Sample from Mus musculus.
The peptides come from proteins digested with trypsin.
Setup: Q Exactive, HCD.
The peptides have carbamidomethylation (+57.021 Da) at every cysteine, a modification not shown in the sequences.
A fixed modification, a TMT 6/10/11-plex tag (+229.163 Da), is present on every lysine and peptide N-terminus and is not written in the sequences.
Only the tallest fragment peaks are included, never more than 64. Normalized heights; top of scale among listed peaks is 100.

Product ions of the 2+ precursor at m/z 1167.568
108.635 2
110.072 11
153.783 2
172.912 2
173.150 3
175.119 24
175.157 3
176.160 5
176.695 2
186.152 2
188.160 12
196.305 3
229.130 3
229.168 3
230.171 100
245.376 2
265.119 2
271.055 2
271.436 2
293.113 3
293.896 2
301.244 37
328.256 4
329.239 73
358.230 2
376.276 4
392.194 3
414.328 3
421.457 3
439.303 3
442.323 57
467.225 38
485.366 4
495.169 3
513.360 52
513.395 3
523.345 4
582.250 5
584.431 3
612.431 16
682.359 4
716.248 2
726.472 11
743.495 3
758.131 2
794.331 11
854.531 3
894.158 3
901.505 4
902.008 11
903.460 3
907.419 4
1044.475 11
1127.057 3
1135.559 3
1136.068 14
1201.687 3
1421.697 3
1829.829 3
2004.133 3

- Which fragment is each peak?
  175.119 y1 | 467.225 y3 | 582.250 y4 | 329.239 b1 | 442.323 b2 | 513.360 b3 | 612.431 b4 | 726.472 b5 | 854.531 b6 | 682.359 b10 2+ | 794.331 y6-CH4SO | 907.419 y7-CH4SO | 1044.475 y8-CH4SO | 301.244 a1 | 414.328 a2 | 485.366 a3 | 584.431 a4 | 265.119 int. YE-CO | 293.113 int. YE | 110.072 immonium H | 230.171 intact tag

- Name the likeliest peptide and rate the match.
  {"VLAVNQENEHLM[+15.9949]EDYER": "99%"}

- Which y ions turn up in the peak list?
  y1, y3 and y4.

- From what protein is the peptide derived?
  Alpha-actinin-4 (Actn4, P57780), residues 285 to 301.

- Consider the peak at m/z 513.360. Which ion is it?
  m/z 513.360 corresponds to b3, i.e. the first 3 residues (VLA), charge 1+.

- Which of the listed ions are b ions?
  b1, b2, b3, b4, b5, b6 and b10.